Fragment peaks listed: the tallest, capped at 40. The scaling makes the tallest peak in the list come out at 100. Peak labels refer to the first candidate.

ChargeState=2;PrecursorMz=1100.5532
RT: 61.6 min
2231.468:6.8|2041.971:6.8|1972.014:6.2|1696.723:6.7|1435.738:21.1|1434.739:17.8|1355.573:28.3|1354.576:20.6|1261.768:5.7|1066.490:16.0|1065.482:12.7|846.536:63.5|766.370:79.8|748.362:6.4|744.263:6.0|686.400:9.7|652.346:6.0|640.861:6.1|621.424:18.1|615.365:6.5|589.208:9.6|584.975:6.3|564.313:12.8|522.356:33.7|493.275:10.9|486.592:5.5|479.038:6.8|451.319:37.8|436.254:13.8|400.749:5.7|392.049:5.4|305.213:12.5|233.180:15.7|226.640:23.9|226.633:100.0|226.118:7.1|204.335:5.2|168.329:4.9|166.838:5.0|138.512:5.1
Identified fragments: y1 = 451.319, y2 = 522.356, y3 = 621.424, y5 = 846.536, y11 = 1434.739, b1 = 436.254, b2 = 493.275, b3 = 564.313, b5 = 766.370, b8 = 1065.482, b11 = 1354.576, b5-H2O = 748.362, internal-PQ = 226.118, internal-PSDSSD = 589.208, cleaved tag = 305.213, b8+i = 1066.490, b11+i = 1355.573, y11+i = 1435.738
First choice: (+304.21)-MGASDPSDSSDPQVAK(+304.21)
Confidence: almost certain, 99%
Mods: a TMTpro tag on the N-terminus and a TMTpro tag on K16; Calculated mass: 2199.0975 Da; Error: -2.5 ppm; Backbone bonds with an ion: 9 of 15

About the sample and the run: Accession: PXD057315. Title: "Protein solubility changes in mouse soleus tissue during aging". Source organism: Mus musculus. Sample details: run type: fraction series; material: soleus muscle; fraction: 54. Proteins were cut into peptides with trypsin. Instrument used: Orbitrap Exploris 480. Fragmentation used: HCD.